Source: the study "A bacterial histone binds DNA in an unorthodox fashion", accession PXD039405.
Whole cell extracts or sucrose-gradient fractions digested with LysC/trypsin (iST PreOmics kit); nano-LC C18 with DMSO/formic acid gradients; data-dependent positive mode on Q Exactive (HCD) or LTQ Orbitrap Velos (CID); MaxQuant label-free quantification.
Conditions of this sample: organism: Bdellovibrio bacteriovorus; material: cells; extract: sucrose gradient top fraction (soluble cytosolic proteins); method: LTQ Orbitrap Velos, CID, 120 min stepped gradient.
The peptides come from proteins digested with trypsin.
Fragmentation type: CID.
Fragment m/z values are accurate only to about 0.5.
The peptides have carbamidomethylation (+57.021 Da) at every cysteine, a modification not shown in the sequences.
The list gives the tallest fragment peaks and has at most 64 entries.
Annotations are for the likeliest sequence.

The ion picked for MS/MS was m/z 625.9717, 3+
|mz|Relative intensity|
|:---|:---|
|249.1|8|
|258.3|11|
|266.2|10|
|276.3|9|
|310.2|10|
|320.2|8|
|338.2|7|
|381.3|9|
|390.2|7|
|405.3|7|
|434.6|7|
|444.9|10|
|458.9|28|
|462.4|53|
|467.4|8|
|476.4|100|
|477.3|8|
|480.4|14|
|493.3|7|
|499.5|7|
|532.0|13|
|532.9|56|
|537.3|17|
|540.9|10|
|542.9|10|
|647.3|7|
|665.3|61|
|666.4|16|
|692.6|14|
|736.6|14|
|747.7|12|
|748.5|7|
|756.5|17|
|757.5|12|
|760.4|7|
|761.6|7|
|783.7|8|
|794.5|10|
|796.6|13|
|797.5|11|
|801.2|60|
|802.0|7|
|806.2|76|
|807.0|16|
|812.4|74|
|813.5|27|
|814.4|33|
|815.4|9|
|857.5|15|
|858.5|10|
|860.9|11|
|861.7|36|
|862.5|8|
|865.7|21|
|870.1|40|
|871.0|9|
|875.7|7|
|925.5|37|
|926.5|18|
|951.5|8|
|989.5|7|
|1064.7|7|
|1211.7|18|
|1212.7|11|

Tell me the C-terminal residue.
Lysine, symbol K.

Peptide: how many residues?
Residue count: 15.

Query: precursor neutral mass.
Take the m/z, subtract 1.00728, multiply what remains by 3, and you get 1874.893 Da.

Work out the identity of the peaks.
y2	276.3
y3	405.3
y5	665.3
y6	812.4
y7	925.5
y8^2	532.0
y11^2	692.6
y12^2	756.5
y13^2	806.2
y14^2	870.1
b2	266.2
b4	493.3
b7	814.4
b8	951.5
b8^2	476.4
b9	1064.7
b9^2	532.9
b10	1211.7
b12^2	736.6
b13^2	801.2
b14^2	865.7
y2-H2O	258.3
y5-H2O	647.3
y6-H2O	794.5
y14-H2O^2	860.9
b2-NH3	249.1
b8-H2O^2	467.4
y5 iso1	666.4
y6 iso1	813.5
b7 iso1	815.4
y7 iso1	926.5
b10 iso1	1212.7

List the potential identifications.
HQVQYTGHLFPYEEK (confident)

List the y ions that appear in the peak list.
y2, y3, y5, y6, y7, y8, y11, y12, y13 and y14.

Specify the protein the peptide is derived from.
Cys-tRNA(Pro)/Cys-tRNA(Cys) deacylase (B9G79_05015, A0A1Z3N684, Bdellovibrio bacteriovorus), residues 19 to 33.

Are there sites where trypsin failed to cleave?
None.

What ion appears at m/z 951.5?
m/z 951.5 is due to b8, that is, the first 8 residues (HQVQYTGH), charge 1+.